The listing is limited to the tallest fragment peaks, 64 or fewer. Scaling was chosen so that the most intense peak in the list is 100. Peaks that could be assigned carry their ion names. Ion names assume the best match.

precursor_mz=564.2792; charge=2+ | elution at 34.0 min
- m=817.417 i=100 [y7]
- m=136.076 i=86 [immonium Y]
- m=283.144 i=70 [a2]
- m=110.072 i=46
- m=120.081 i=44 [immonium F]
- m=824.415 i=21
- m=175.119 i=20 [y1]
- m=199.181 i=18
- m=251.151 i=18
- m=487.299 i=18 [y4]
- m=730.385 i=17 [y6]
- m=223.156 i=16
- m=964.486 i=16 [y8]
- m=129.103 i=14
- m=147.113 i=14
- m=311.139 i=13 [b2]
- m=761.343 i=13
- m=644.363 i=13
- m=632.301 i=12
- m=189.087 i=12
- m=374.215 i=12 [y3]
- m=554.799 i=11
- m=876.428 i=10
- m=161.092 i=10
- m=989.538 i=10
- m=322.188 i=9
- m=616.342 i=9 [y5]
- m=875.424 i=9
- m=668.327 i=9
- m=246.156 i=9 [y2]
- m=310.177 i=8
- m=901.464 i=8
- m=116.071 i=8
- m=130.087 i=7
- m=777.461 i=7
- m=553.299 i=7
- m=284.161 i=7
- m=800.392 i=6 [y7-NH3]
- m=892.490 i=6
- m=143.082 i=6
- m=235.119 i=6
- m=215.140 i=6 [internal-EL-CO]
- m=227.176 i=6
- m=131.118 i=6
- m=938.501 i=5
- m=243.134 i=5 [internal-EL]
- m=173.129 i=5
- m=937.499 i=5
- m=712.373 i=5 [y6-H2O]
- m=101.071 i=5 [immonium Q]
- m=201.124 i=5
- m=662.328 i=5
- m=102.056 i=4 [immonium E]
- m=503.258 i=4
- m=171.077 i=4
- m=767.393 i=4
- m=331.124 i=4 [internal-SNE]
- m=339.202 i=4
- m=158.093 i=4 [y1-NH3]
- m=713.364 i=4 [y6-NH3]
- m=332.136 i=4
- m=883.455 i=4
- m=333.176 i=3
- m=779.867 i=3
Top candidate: YFSNELQAR (prob. 99%)
Formula: C50H74N14O16
Theoretical neutral mass: 1126.5407 Da
Mass error: +2.8 ppm
Intensity explained: 53%
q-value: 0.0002
Stretches of unproven order: none
Apparently also in the isolation window: STIGVDGSVYK (2+, m/z 563.29): y1 147.113, b2 189.087, y2 310.177, y5 553.299, y6 668.327, y7 767.393, y8 824.415, y9 937.499

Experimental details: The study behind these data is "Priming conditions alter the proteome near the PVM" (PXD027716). The sample was obtained from Mus musculus. Sample details: strain: T. gondii ME49 expressing GFP and luciferase; material: bone marrow-derived dendritic cells; treatment: Toxoplasma gondii infection; time: 2 h post-infection. Proteins were proteolysed with trypsin. How were the spectra acquired? On Q Exactive HF, using HCD.